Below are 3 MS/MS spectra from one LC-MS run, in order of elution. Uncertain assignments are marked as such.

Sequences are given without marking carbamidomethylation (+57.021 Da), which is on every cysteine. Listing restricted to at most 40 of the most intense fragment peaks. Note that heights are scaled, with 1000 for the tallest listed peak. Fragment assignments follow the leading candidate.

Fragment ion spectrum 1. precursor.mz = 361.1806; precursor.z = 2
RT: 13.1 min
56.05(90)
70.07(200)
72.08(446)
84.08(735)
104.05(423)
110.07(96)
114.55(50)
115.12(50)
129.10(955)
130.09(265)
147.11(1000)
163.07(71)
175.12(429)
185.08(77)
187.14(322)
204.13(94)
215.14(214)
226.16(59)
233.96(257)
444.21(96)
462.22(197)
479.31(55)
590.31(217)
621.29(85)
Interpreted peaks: -
Ranked matches: unknown

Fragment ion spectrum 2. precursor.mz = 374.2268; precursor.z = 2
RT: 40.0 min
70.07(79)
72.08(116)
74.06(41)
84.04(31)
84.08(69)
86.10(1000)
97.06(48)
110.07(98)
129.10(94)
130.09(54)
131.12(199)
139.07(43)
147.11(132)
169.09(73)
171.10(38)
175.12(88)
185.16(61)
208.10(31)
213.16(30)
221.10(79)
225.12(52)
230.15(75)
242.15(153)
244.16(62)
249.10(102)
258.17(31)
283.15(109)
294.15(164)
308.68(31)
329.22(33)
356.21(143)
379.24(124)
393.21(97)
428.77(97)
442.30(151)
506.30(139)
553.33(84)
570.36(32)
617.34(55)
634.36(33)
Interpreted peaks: -
Ranked matches: no reliable match

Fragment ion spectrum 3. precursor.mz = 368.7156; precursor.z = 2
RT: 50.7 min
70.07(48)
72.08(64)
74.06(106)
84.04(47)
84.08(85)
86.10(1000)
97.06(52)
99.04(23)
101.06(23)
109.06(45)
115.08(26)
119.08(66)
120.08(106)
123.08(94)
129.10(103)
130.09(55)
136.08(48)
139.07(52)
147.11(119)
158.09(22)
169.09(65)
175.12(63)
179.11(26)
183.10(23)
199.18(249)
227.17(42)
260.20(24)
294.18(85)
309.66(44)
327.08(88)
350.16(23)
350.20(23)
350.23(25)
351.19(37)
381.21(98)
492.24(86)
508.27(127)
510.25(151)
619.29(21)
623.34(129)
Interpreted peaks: -
Ranked matches: unidentified

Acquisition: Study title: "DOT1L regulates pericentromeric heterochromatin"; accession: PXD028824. The sample originates from Mus musculus. The study asks how the histone methyltransferase DOT1L promotes transcription of pericentromeric major satellite repeats in mouse embryonic stem cells and embryos. A co-immunoprecipitation of HA-tagged DOT1L from embryonic stem cells was analysed by mass spectrometry to identify interacting proteins such as the chromatin remodeler SMARCA5. HA-DOT1L co-immunoprecipitation from mouse ESCs, eluate run on 1D SDS-PAGE, gel band in-gel trypsin digested; nanoACQUITY UPLC C18 nanoLC coupled to Q Exactive Plus, HCD data-dependent MS/MS. Recorded for this sample: material: embryonic stem cells. Enzyme used for proteolysis: trypsin. MS used: Q Exactive Plus.